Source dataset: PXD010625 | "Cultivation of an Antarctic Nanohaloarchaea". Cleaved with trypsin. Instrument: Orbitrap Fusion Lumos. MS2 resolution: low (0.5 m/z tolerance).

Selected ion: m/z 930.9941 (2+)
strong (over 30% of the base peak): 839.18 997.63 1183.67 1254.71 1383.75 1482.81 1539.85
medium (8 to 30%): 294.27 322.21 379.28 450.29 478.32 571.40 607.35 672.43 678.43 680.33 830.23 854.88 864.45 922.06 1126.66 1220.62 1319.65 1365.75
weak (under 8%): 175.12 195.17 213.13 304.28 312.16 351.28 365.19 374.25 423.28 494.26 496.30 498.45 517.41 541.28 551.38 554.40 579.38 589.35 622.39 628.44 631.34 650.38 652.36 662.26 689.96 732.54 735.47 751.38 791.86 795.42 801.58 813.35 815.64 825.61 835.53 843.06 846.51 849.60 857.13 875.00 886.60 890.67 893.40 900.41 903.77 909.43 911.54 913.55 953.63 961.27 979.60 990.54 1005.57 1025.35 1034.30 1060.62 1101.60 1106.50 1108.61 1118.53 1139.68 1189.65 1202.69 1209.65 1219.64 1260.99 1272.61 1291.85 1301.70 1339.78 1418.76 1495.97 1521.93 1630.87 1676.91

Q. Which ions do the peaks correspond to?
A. [(175.12, "y1 +R"), (571.40, "y5"), (672.43, "y6 +T"), (801.58, "y7 +E"), (900.41, "y8 +V"), (997.63, "y9 +P"), (1126.66, "y10 +E"), (1183.67, "y11 +G"), (1254.71, "y12 +A"), (1383.75, "y13 +E"), (1482.81, "y14 +V"), (1539.85, "y15 +G"), (1676.91, "y16 +H"), (839.18, "y16 2+"), (322.21, "b3 +LAH"), (379.28, "b4 +G"), (478.32, "b5 +V"), (607.35, "b6 +E"), (678.43, "b7 +A"), (735.47, "b8 +G"), (864.45, "b9 +E"), (1060.62, "b11 +PV"), (1189.65, "b12 +E"), (554.40, "y5-NH3"), (979.60, "y9-H2O"), (1108.61, "y10-H2O"), (1365.75, "y13-H2O"), (830.23, "y16-H2O 2+"), (304.28, "b3-H2O"), (589.35, "b6-H2O"), (846.51, "b9-H2O"), (1272.61, "b13-H2O"), (294.27, "a3"), (351.28, "a4"), (450.29, "a5"), (579.38, "a6"), (650.38, "a7"), (922.06, "prec-H2O 2+")]

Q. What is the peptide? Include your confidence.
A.
* LAHGVEAGEPVETPTVVR - 0.99

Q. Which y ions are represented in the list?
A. y1, y5, y6, y7, y8, y9, y10, y11, y12, y13, y14, y15 and y16.

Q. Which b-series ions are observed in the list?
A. b3, b4, b5, b6, b7, b8, b9, b11 and b12.